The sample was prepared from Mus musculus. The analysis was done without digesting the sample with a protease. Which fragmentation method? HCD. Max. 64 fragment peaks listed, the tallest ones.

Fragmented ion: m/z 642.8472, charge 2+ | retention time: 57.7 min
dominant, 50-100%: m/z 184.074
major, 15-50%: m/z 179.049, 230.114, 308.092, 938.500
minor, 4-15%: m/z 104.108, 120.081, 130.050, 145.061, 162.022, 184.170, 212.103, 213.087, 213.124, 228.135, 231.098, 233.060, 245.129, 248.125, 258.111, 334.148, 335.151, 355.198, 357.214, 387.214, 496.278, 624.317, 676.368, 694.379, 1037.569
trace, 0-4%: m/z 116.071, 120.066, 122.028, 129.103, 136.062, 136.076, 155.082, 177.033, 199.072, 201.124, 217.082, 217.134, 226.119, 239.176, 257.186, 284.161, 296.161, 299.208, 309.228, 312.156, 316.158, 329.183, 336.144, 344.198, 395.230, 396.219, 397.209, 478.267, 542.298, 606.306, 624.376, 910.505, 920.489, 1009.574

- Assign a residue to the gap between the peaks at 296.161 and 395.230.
  The two peaks differ by 99.069; this matches valine (V), residue mass 99.068.

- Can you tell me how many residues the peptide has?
  12 residues long.

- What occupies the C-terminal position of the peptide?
  Threonine (T)

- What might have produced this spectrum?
  PPTVTPTPFVQT
Estimated confidence: 0.99

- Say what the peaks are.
  120.066 -> y1 | 120.081 -> immonium F | 230.114 -> y2-H2O | 231.098 -> y2-NH3 | 248.125 -> y2 | 296.161 -> b3 | 329.183 -> y3-H2O | 344.198 -> int(PFV) | 395.230 -> b4 | 397.209 -> int(TPTP) | 478.267 -> b5-H2O | 496.278 -> b5 | 542.298 -> int(PTPFV) | 676.368 -> b7-H2O | 694.379 -> b7 | 910.505 -> a9 | 920.489 -> b9-H2O | 938.500 -> b9 | 1009.574 -> a10 | 1037.569 -> b10

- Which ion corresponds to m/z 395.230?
  At m/z 395.230: b4, corresponding to the first 4 residues (PPTV), charge 1+.

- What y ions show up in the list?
  y1 and y2.

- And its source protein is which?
  DENN domain-containing protein 1A (Dennd1a, Q8K382), residues 823 to 834 (shared; other genes: 1).

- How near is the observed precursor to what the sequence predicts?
  m/z calculated: 642.8454. Resulting error: +2.9 ppm.